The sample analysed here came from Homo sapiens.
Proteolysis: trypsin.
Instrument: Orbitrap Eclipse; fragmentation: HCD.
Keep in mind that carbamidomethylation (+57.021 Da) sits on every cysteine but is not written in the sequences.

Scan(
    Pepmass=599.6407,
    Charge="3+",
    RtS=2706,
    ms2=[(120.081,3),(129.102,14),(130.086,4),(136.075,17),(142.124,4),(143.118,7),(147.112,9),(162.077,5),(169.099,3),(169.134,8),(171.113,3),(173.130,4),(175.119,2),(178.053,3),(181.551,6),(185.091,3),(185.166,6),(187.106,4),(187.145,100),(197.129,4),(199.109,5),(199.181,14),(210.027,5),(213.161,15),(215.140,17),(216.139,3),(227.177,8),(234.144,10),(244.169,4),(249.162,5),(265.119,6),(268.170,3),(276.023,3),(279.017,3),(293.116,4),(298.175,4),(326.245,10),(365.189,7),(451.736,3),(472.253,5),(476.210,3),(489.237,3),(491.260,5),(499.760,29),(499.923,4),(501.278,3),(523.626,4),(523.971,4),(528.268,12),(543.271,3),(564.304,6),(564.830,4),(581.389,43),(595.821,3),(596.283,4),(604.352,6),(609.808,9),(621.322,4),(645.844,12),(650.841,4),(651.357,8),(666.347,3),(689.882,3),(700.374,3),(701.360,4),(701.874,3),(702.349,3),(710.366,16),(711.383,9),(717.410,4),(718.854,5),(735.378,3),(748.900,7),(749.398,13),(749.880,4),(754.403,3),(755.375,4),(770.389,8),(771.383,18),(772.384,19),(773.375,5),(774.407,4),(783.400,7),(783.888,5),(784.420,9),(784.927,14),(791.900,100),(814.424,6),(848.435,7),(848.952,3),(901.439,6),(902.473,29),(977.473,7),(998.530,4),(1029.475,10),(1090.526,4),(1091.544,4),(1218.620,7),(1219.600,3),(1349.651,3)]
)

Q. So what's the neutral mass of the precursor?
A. 1795.900 Da, which is the difference m/z − 1.00728 multiplied by 3.

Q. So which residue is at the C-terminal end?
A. Lysine, symbol K.

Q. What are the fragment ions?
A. y1-18 129.102, y1-17 130.086, immonium Y 136.075, y1 147.112, a2 187.145, b2-18 197.129, b2 215.140, y2-18 216.139, y2 234.144, y3 365.189, y4-17 476.210, b4-18 489.237, y12^3 528.268, y9^2 564.304, b9^2 596.283, y10^2 645.844, y11-18^2 701.360, y11^2 710.366, y6 735.378, b12-18^2 773.375, y12^2 791.900, y13^2 848.435

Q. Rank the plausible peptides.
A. TIYEYHRVELQMSK (99%)